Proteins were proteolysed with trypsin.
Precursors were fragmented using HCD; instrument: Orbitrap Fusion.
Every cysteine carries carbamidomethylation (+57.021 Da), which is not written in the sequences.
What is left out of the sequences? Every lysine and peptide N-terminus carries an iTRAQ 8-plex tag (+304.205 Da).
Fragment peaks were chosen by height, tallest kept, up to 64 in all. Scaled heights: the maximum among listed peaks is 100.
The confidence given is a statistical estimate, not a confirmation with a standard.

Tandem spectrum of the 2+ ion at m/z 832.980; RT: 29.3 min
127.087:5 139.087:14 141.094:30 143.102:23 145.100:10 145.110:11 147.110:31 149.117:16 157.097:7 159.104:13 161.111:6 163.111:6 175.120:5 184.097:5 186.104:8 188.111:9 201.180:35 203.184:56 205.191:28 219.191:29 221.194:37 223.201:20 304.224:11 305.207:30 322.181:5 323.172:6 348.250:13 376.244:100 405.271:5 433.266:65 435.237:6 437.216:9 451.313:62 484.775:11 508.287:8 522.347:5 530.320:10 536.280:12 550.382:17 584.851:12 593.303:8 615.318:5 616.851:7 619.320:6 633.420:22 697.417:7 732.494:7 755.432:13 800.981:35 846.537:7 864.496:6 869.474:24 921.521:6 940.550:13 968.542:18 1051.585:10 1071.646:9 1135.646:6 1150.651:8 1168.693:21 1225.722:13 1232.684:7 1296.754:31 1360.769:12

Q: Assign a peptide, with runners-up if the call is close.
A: AGPPQNVM[Oxidation]VK 0.99

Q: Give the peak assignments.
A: 376.244: b1, 433.266: b2, 451.313: y1, 800.981: p-CH4SO²⁺, 869.474: b6, 633.420: y3-CH4SO, 1168.693: y8-CH4SO, 968.542: b7, 550.382: y2, 940.550: a7, 755.432: b5, 348.250: a1, 536.280: internal PPQNV, 584.851: y8-CH4SO²⁺, 530.320: b3, 1071.646: y7-CH4SO, 1150.651: b9-CH4SO, 697.417: y3, 616.851: y8²⁺, 1232.684: y8, 1135.646: y7, 405.271: a2

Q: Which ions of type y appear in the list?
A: y1, y2, y3, y7 and y8.

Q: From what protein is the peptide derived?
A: Myosin-binding protein C, fast-type (MYBPC2, A0A5G2QJC1), residues 1033 to 1042; the same sequence is also encoded elsewhere (other genes: 10).

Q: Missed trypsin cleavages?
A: Missed cleavages: none.